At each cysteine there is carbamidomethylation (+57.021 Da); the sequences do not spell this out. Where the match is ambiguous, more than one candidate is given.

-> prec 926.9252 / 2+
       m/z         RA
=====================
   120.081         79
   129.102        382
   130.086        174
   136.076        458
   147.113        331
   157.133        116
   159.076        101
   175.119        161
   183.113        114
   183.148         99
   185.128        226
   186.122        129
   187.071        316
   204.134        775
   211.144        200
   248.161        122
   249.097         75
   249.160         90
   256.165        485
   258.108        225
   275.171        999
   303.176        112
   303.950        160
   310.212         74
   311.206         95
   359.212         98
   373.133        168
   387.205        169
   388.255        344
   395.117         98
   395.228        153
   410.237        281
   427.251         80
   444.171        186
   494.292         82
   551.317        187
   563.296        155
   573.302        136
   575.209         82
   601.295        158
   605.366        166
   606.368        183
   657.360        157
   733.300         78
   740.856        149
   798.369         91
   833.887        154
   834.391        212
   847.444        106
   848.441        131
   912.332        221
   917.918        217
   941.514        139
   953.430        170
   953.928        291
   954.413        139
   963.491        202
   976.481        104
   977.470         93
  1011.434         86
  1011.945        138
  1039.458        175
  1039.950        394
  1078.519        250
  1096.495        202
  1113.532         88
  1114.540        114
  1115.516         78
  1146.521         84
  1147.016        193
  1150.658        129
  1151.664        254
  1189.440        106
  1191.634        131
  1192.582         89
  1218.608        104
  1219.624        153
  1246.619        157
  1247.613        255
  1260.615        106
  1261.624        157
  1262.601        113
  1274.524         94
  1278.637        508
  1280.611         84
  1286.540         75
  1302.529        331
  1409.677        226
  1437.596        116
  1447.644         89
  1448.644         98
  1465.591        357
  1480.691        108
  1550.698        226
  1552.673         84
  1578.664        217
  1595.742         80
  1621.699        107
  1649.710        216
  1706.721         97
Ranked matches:
  GEADAMSLDGGYLYIAGK with a sodium ion in place of a proton (+21.982 Da); the site is not settled	0.90
Protein match: Serotransferrin (TF, Q29443)
Position in protein: 406-423
Organism: Bos taurus
Measured neutral mass: 1851.836 Da
Peak labels: 129.102 is y1-H2O | 130.086 is y1-NH3 | 136.076 is imm Y | 147.113 is y1 | 157.133 is internal IA-CO | 159.076 is a2 | 185.128 is internal IA | 186.122 is y2-H2O | 187.071 is b2 | 204.134 is y2 | 258.108 is b3 | 275.171 is y3 | 373.133 is b4 | 388.255 is y4 | 444.171 is b5 | 551.317 is y5 | 575.209 is b6 | 740.856 is y14²⁺ | 798.369 is y15²⁺ | 833.887 is y16²⁺ | 834.391 is y16²⁺ 13C | 912.332 is b9 | 917.918 is precursor-H2O²⁺ | 941.514 is y9 | 1078.519 is y10 | 1189.440 is b12 | 1260.615 is y12-H2O | 1261.624 is y12-NH3 | 1274.524 is a13 | 1278.637 is y12 | 1302.529 is b13 | 1409.677 is y13 | 1437.596 is a14 | 1465.591 is b14 | 1480.691 is y14 | 1578.664 is b15 | 1595.742 is y15 | 1649.710 is b16 | 1706.721 is b17

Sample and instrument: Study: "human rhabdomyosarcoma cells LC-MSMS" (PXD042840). The biological source of the sample is Homo sapiens. Digestion of the proteins employed trypsin. Tandem mass spectra were obtained on Q Exactive HF by means of HCD fragmentation.